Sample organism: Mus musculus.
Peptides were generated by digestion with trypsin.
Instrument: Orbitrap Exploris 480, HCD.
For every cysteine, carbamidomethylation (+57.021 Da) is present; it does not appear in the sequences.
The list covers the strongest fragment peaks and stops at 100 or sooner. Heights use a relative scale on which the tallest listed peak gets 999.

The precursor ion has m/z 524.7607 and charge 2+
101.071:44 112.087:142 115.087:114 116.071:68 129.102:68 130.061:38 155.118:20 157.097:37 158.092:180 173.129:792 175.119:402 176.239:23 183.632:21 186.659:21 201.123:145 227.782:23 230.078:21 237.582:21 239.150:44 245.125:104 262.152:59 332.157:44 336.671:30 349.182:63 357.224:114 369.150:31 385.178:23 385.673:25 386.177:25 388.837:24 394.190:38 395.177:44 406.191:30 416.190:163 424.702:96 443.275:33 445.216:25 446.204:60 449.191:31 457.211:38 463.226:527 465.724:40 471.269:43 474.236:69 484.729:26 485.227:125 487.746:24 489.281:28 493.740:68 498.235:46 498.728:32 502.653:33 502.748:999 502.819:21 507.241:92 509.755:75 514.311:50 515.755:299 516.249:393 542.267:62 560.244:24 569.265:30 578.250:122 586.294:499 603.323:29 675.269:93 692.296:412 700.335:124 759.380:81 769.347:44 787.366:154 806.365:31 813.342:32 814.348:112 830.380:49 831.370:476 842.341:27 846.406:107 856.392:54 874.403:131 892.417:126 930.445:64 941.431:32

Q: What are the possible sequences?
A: TVRNDNSSR [99%]

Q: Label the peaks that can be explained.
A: 112.087: imm R-NH3, 158.092: y1-NH3, 173.129: a2, 175.119: y1, 201.123: b2, 230.078: int. ND, 245.125: y2-NH3, 262.152: y2, 332.157: y3-NH3, 349.182: y3, 357.224: b3, 385.178: b7-H2O^2, 385.673: b7-NH3^2, 386.177: int. RND, 394.190: b7^2, 416.190: y7-NH3^2, 424.702: y7^2, 443.275: a4, 445.216: y4-H2O, 446.204: y4-NH3, 463.226: y4, 465.724: y8-NH3^2, 471.269: b4, 474.236: y8^2, 515.755: parent-H2O^2, 516.249: parent-NH3^2, 560.244: y5-H2O, 569.265: b5-NH3, 578.250: y5, 586.294: b5, 675.269: y6-NH3, 692.296: y6, 700.335: b6, 759.380: a7, 787.366: b7, 830.380: y7-H2O, 831.370: y7-NH3, 846.406: a8, 856.392: b8-H2O, 874.403: b8, 930.445: y8-NH3

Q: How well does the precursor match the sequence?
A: Error +1.1 ppm vs. calculated m/z 524.7601.

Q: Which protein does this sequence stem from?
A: Myosin-2 (Myh2, G3UW82), residues 238 to 246 (shared; other genes: 9).

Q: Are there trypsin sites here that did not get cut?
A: Cleavage did not occur after R3; the total is 1.

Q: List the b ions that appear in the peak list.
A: b2, b3, b4, b5, b6, b7 and b8.